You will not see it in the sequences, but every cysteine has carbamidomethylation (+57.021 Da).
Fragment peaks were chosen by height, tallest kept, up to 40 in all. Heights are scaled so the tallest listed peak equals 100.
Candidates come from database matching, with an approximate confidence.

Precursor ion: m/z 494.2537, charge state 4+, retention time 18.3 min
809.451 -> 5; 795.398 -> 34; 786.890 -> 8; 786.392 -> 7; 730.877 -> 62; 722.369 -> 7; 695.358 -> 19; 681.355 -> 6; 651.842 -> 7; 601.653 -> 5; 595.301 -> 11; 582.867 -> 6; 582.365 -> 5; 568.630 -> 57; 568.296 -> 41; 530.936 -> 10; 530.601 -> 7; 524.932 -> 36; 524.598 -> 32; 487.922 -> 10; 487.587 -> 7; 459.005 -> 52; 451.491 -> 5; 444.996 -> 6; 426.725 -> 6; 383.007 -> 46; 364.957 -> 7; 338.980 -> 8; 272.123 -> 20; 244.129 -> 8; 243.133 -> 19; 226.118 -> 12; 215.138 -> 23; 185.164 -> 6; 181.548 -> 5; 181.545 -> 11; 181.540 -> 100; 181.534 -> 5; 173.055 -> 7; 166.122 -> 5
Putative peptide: DGVIEASINHEKGYVQSK
Confidence: 0.99
Also possible: none in contention
Formula: C85H136N24O30
Calculated mass: 1972.9854 Da
Mass error: +0.1 ppm
Matched intensity: 45%
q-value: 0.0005
Protein match: 26S proteasome non-ATPase regulatory subunit 3 (PSMD3, O43242)
Position in protein: 444-461
Precursor neutral mass: 1972.986 Da
Order not shown by the fragments: D1-G2, N9-E11, G13-K18
Assigned peaks:
809.451 -> 5 <y7>; 795.398 -> 34 <y14^2>; 786.890 -> 8 <y14-NH3^2>; 786.392 -> 7 <y14-H2O^2>; 730.877 -> 62 <y13^2>; 722.369 -> 7 <y13-NH3^2>; 695.358 -> 19 <y12^2>; 681.355 -> 6 <y6>; 651.842 -> 7 <y11^2>; 601.653 -> 5 <unassigned>; 595.301 -> 11 <y10^2>; 582.867 -> 6 <unassigned>; 582.365 -> 5 <unassigned>; 568.630 -> 57 <y15^3 M+1>; 568.296 -> 41 <y15^3>; 530.936 -> 10 <y14^3 M+1>; 530.601 -> 7 <y14^3>; 524.932 -> 36 <unassigned>; 524.598 -> 32 <unassigned>; 487.922 -> 10 <y13^3 M+1>; 487.587 -> 7 <y13^3>; 459.005 -> 52 <unassigned>; 451.491 -> 5 <unassigned>; 444.996 -> 6 <unassigned>; 426.725 -> 6 <unassigned>; 383.007 -> 46 <unassigned>; 364.957 -> 7 <unassigned>; 338.980 -> 8 <unassigned>; 272.123 -> 20 <b3>; 244.129 -> 8 <a3>; 243.133 -> 19 <unassigned>; 226.118 -> 12 <unassigned>; 215.138 -> 23 <unassigned>; 185.164 -> 6 <unassigned>; 181.548 -> 5 <unassigned>; 181.545 -> 11 <unassigned>; 181.540 -> 100 <unassigned>; 181.534 -> 5 <unassigned>; 173.055 -> 7 <b2>; 166.122 -> 5 <unassigned>

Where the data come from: Source species: Homo sapiens. Experimental condition: treatment: in situ SDA crosslinking with UV; fraction: SEC fraction 7. Cleavage enzyme: trypsin. Note that the instrument was Orbitrap Eclipse.